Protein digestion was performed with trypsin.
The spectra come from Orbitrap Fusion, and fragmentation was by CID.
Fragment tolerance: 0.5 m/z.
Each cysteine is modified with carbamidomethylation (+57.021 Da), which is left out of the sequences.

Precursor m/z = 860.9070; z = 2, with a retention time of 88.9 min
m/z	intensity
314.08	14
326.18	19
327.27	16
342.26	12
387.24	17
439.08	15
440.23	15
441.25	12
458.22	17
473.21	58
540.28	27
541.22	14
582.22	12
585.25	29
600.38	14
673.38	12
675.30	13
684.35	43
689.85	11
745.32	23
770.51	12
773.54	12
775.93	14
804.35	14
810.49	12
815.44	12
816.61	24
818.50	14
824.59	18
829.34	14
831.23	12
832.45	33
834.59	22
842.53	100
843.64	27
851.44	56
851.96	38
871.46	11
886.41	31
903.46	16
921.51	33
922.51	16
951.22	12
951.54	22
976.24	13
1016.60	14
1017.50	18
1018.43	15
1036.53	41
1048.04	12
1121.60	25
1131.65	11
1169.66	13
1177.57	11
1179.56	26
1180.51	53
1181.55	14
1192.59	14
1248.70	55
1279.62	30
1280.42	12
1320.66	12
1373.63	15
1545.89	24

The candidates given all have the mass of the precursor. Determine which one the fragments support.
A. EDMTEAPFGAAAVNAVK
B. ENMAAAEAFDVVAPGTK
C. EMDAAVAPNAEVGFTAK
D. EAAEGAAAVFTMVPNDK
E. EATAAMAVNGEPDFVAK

Result: D, EAAEGAAAVFTMVPNDK. Matched ions (b and y): 2 for A, 3 for B, 1 for C, 11 for D and 3 for E.

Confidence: secure, 98%
Explained peaks: 440.23 (b5-H2O) | 458.22 (b5) | 473.21 (y4) | 582.22 (b7-H2O) | 600.38 (b7) | 770.51 (b9) | 804.35 (y7) | 851.44 (p-H2O(2+)) | 951.54 (y8) | 1121.60 (y10) | 1131.65 (b12-H2O) | 1192.59 (y11) | 1248.70 (b13) | 1320.66 (y13)